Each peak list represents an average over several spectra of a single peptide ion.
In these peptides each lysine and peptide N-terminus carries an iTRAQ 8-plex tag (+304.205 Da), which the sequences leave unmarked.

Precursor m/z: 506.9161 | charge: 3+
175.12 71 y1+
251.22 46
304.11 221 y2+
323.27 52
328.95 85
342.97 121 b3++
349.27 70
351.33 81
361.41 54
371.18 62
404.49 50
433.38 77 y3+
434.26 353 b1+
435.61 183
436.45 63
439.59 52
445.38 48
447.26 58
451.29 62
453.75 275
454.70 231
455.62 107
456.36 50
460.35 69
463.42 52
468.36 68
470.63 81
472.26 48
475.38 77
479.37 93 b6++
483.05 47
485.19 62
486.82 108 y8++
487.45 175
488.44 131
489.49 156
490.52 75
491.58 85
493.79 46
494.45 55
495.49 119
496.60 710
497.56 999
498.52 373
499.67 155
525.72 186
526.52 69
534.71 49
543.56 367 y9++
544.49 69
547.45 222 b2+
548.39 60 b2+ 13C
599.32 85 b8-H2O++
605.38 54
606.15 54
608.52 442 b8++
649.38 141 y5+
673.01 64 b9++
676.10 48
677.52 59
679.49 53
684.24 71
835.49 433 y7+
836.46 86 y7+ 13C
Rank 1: ELHGESEEER
Confidence: 0.99
Molecular formula: C55[13C]7H99N18[15N]O25 | Taxon: Arabidopsis thaliana | Order taken from the database: G4-E5

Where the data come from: The sample was obtained from Arabidopsis thaliana. Fragmented using CID. MS2 resolution: low (0.5 m/z tolerance).